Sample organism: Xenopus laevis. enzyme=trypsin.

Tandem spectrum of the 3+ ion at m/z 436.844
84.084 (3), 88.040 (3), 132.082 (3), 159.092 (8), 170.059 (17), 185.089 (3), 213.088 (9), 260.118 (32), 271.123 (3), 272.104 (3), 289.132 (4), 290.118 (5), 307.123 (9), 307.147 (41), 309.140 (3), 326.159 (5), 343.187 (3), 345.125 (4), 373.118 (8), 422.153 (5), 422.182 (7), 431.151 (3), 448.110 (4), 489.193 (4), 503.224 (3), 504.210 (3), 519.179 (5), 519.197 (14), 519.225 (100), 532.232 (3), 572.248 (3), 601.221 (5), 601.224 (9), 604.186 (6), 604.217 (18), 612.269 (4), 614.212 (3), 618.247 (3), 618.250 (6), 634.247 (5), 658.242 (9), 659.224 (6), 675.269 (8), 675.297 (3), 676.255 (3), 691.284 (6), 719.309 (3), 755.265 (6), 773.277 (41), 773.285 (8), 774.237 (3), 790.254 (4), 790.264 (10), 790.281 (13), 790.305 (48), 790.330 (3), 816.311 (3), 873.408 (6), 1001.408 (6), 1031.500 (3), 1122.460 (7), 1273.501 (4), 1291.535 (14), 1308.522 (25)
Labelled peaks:
K-NH3 immonium: 84.08
D immonium: 88.04
W immonium: 159.09
int DP: 213.09
y4++: 260.12
y2-H2O: 289.13
y2-NH3: 290.12
y2: 307.15
b2-NH3: 326.16
b2: 343.19
int PDC[+57.0215]: 373.12
y3: 422.18
p-NH3+++: 431.15
int RC[+57.0215]DG: 489.19
b3: 503.22
y4: 519.23
b4-NH3: 601.22
b4: 618.25
y5: 634.25
b5-NH3: 658.24
b5: 675.27
y6: 691.28
b6-NH3: 773.28
b6: 790.31
y9: 1122.46
p: 1308.52
ID: WRC[+57.0215]DGDPDC[+57.0215]K (confident, 99%)
Share of listed intensity explained: 64%; Taxon: Xenopus laevis; Order not shown by the fragments: C9-K10